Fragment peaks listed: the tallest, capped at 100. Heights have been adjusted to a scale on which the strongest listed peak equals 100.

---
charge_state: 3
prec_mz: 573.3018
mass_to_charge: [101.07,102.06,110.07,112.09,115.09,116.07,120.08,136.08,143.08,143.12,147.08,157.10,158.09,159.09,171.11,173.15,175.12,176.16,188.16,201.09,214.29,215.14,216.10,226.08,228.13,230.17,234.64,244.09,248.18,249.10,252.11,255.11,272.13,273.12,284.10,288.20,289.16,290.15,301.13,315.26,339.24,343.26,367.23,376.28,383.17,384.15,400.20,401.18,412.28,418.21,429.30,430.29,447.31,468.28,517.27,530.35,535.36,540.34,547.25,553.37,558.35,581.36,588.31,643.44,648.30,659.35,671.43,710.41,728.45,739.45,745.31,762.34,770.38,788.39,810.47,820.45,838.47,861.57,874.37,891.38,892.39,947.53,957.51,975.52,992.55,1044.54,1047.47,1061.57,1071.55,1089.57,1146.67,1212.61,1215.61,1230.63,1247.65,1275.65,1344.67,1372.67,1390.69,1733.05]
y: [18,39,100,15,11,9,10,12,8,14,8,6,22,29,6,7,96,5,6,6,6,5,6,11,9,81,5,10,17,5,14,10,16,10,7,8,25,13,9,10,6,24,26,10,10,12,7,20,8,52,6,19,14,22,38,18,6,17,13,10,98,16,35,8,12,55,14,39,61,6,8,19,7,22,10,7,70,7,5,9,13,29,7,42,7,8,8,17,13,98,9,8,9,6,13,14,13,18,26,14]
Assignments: 101.07 -> immonium Q, 102.06 -> immonium E, 112.09 -> immonium R-NH3, 158.09 -> y1-NH3, 175.12 -> y1, 230.17 -> tag ion, 272.13 -> y2-NH3, 289.16 -> y2, 315.26 -> a1, 343.26 -> b1, 400.20 -> y3-H2O, 401.18 -> y3-NH3, 412.28 -> b2-H2O, 418.21 -> y3, 430.29 -> b2, 530.35 -> a3, 540.34 -> b3-H2O, 547.25 -> y4, 558.35 -> b3, 643.44 -> a4, 648.30 -> y5, 671.43 -> b4, 728.45 -> b5, 745.31 -> y6-NH3, 762.34 -> y6, 891.38 -> y7, 1047.47 -> y9
Proposed peptide: (tmt)-LSQIGVENTEENR
How sure: confident
Modified residues: a TMT 6/10/11-plex tag on the N-terminus
Precursor mass error: -0.6 ppm
Share of listed intensity explained: 38%
Bond coverage: 12 of 12
Taxon: Homo sapiens
Measured neutral mass: 1716.884 Da

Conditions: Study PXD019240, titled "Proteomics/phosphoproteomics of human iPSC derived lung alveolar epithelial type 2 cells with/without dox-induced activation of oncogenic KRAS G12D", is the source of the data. Origin (species): Homo sapiens. Recorded for this sample: strain: iPSC line with NKX2-1 GFP and SFTPC tdTomato reporters; material: iPSC-derived alveolar epithelial type 2 cells; genotype: doxycycline-inducible KRAS G12D in AAVS1; extract: whole proteome; tmt mix: doxycycline vs vehicle. Peptides were produced with trypsin as the protease. Instrument for these spectra: Q Exactive HF-X. These are deconvoluted peaks, so an ion of higher charge, the precursor included, can appear at its 1+ m/z.